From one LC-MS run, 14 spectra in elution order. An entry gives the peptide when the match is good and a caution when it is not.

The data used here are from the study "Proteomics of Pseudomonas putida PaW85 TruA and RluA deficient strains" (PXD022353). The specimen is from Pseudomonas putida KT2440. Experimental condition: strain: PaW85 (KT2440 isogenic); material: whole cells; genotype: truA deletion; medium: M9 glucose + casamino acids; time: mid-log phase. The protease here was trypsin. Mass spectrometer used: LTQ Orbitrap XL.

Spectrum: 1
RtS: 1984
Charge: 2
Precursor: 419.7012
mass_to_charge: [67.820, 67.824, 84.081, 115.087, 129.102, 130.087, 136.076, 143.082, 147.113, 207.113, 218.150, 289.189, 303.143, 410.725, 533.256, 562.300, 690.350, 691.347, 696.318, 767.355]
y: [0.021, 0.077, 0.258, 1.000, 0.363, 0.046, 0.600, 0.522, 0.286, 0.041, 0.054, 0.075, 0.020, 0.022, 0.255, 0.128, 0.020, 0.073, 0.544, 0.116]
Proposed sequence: AAYDEAAK
Confidence: firm
Modified residues: none
Monoisotopic mass: 837.3868 Da
Mass error: +1.2 ppm
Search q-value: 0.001
Interpreted peaks: 115.087 (a2); 136.076 (Y immonium); 696.318 (y6); 143.082 (b2); 129.102 (y1-H2O); 147.113 (y1); 84.081 (K-NH3 immonium); 533.256 (y5); 767.355 (y7); 289.189 (y3); 218.150 (y2); 130.087 (y1-NH3)

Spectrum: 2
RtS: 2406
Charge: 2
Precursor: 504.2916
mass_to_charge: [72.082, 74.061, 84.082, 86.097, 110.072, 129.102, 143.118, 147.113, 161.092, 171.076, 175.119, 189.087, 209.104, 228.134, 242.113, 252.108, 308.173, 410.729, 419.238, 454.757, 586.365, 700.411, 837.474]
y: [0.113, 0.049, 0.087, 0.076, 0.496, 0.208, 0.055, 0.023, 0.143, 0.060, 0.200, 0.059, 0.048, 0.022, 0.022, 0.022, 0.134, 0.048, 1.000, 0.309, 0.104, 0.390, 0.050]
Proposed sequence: VAHNNAILR
Confidence: good
Modified residues: none
Monoisotopic mass: 1006.5672 Da
Mass error: +1.4 ppm
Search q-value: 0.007
Interpreted peaks: 419.238 (y7++); 110.072 (H immonium); 700.411 (y6); 454.757 (y8++); 175.119 (y1); 308.173 (b3); 72.082 (V immonium); 586.365 (y5); 86.097 (L/I immonium); 143.118 (a2); 837.474 (y7); 209.104 (int(AH)); 410.729 (y7-NH3++); 252.108 (int(HN))

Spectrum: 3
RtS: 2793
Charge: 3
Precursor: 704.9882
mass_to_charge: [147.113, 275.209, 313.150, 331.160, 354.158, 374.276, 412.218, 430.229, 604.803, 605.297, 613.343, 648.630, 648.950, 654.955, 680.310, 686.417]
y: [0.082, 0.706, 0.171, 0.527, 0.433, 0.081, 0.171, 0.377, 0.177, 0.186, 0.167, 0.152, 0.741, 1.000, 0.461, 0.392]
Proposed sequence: unassigned

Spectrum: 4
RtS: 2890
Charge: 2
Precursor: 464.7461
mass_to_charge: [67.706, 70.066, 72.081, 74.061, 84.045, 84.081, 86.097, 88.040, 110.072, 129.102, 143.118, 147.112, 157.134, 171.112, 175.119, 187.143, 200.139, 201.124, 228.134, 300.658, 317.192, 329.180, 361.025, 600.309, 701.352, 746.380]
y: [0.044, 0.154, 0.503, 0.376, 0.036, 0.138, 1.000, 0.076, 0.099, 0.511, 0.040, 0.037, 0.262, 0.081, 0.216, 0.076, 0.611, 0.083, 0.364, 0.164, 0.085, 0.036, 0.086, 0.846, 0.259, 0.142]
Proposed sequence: NLTPADAAR
Confidence: fair
Interpreted peaks: 86.097 (L/I immonium); 600.309 (y6); 200.139 (a2); 74.061 (T immonium); 228.134 (b2); 701.352 (y7); 175.119 (y1); 300.658 (y6++); 70.066 (P immonium); 317.192 (y3); 88.040 (D immonium); 329.180 (b3)

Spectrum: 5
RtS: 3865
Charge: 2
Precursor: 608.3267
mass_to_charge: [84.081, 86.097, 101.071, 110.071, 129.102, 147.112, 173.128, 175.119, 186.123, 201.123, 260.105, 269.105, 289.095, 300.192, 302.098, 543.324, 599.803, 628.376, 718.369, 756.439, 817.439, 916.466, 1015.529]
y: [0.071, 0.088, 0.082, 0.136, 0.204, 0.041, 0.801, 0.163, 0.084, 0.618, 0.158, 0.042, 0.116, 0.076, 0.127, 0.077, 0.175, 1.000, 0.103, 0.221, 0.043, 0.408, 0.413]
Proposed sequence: TVVC(cam)QPGVVTR
Confidence: good
Modified residues: carbamidomethylation on C4
Monoisotopic mass: 1214.6441 Da
Mass error: -4.4 ppm
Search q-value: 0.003
Interpreted peaks: 628.376 (y6); 173.128 (a2); 201.123 (b2); 1015.529 (y9); 916.466 (y8); 756.439 (y7); 175.119 (y1); 260.105 (int(VC(cam))); 289.095 (int(C(cam)Q)); 101.071 (Q immonium); 300.192 (b3)

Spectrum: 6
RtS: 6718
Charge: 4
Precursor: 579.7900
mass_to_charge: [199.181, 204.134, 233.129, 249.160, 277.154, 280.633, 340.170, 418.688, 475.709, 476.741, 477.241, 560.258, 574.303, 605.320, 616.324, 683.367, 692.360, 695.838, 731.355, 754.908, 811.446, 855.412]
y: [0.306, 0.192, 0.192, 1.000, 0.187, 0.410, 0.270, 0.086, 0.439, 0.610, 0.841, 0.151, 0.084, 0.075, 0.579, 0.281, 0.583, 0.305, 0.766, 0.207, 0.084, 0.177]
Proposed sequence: no confident match

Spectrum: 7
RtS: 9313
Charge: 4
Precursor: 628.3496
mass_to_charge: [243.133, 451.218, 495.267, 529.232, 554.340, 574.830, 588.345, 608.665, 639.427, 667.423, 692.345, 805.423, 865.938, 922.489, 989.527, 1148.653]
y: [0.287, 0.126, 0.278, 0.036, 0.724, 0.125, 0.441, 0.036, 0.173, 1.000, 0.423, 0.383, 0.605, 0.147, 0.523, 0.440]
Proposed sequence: VRGVAAIIGC(cam)DIHPLHNVSVLNR
Confidence: good
Modified residues: carbamidomethylation on C10
Monoisotopic mass: 2509.3700 Da
Mass error: -0.3 ppm
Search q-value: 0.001
Interpreted peaks: 667.423 (b7); 554.340 (b6); 865.938 (y15++); 588.345 (y5); 1148.653 (y10); 639.427 (a7); 922.489 (y16++); 574.830 (y10++); 608.665 (b17+++)

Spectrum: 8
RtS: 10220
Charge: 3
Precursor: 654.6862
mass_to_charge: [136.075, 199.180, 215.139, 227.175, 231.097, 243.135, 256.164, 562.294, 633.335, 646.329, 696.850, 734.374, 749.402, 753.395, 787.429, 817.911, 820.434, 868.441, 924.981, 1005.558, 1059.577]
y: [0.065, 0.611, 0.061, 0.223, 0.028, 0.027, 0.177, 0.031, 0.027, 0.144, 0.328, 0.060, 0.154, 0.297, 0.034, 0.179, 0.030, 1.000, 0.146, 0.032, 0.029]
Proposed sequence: ILTELTGERPLGWYTGR
Confidence: tentative
Other possibilities: ILTEITGERPLGWYTGR (tentative)
Mass alone cannot separate the I and L versions.
Interpreted peaks (first sequence): 868.441 (y15++); 199.180 (a2); 696.850 (y12++); 753.395 (y13++); 227.175 (b2); 817.911 (y14++); 924.981 (y16++); 646.329 (y11++); 136.075 (Y immonium); 215.139 (int(LT)); 231.097 (int(TE)); 243.135 (int(EL))

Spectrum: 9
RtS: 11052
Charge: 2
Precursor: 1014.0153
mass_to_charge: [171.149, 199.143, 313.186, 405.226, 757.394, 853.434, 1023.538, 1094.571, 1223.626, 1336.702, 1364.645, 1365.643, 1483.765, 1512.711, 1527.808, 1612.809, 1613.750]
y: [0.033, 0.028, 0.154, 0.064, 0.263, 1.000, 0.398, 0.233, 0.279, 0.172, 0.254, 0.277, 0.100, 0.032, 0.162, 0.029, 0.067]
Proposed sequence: VVSEEFLEAGIPHVDMVR
Confidence: fair
Other possibilities: IVSDEFLEAGIPHVDMVR (speculative)
The fragments do not clearly separate these candidates.
Interpreted peaks (first sequence): 853.434 (y7); 1023.538 (y9); 1223.626 (y11); 1094.571 (y10); 1336.702 (y12); 1483.765 (y13); 405.226 (y3); 171.149 (a2); 1612.809 (y14); 199.143 (b2)

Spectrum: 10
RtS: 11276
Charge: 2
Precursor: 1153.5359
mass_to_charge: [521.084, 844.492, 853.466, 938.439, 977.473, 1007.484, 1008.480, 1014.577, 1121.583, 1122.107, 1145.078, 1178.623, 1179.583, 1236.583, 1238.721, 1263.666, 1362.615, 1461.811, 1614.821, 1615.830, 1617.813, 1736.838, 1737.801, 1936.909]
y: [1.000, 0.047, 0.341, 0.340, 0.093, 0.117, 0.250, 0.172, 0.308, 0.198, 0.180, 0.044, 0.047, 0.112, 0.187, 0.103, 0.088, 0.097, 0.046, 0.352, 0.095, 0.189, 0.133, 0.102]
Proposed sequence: no reliable match

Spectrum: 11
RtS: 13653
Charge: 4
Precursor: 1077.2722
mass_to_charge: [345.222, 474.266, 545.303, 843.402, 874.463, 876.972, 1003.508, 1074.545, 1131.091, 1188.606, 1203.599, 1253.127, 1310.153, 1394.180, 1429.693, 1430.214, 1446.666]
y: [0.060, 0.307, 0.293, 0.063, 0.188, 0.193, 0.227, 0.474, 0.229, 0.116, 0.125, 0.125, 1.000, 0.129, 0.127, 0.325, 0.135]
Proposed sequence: AEANAGRSFDQVVLGRPVFFVDEDPAADQEAEDTLAEVAR via the M+1 peak
Confidence: good
Modified residues: none
Monoisotopic mass: 4304.0622 Da
Interpreted peaks: 1074.545 (y10); 1430.214 (b27++); 474.266 (y4); 545.303 (y5); 1131.091 (b21++); 1003.508 (y9); 874.463 (y8); 1446.666 (y13); 1253.127 (b23++); 1188.606 (b22++); 843.402 (y16++); 345.222 (y3)

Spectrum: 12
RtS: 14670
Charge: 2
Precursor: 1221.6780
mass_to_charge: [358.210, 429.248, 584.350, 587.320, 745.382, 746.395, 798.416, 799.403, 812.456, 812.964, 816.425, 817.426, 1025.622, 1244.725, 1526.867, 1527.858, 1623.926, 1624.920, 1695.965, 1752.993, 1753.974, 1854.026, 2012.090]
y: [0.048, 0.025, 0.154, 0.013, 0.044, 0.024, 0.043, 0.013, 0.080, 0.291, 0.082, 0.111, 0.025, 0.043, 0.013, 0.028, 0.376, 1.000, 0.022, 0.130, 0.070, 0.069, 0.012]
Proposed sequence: unknown

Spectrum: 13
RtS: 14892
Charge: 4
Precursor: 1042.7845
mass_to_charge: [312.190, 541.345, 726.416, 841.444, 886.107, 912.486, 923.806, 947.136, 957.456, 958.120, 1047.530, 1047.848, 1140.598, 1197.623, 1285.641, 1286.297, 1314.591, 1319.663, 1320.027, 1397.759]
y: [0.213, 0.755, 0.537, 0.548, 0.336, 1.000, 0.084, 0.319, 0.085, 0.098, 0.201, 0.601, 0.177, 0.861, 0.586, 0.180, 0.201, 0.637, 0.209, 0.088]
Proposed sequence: not identified

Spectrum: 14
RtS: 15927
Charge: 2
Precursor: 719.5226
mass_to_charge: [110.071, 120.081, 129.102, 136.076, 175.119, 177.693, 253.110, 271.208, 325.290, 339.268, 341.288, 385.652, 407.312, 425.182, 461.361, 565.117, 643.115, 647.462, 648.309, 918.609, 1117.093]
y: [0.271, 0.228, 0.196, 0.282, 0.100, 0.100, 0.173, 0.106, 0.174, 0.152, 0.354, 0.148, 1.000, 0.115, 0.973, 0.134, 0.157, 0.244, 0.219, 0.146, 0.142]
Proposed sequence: no peptide assigned